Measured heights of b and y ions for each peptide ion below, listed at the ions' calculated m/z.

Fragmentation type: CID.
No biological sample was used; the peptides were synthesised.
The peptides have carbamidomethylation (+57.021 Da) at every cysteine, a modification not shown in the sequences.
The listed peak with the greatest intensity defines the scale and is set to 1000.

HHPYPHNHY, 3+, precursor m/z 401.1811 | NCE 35
* 138.066,25 b2 2+
* 182.081,139 y1
* 217.095,25 y3 2+
* 268.124,25 b4 2+
* 275.125,595 b2
* 285.625,38 y4 2+
* 316.651,101 b5 2+
* 319.140,51 y2
* 334.151,1000 y5 2+
* 385.180,557 b6 2+
* 433.183,63 y3
* 442.202,139 b7 2+
* 464.209,557 y7 2+
* 510.731,392 b8 2+
* 532.738,861 y8 2+
* 535.241,506 b4
* 570.242,101 y4
* 667.295,304 y5
* 769.353,38 b6
* 830.358,38 y6
* 883.396,25 b7
* 927.411,38 y7

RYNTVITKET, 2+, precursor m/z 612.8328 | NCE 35
* 249.108,10 y2
* 377.203,60 y3
* 424.735,30 b7 2+
* 434.215,20 b3
* 478.251,110 y4
* 488.782,30 b8 2+
* 535.262,110 b4
* 553.304,1000 b9 2+
* 591.335,80 y5
* 634.331,160 b5
* 747.415,570 b6
* 848.462,370 b7
* 976.557,230 b8
* 1068.557,20 y9

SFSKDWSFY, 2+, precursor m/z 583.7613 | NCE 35
* 182.081,393 y1
* 235.108,298 b2
* 283.134,119 b5 2+
* 322.140,48 b3
* 329.150,286 y2
* 376.174,24 b6 2+
* 416.182,107 y3
* 419.690,36 b7 2+
* 423.195,12 y6 2+
* 450.235,60 b4
* 466.711,48 y7 2+
* 493.224,845 b8 2+
* 540.245,95 y8 2+
* 565.262,476 b5
* 602.261,48 y4
* 717.288,107 y5
* 751.341,250 b6
* 838.373,298 b7
* 845.383,48 y6
* 932.415,845 y7
* 985.441,1000 b8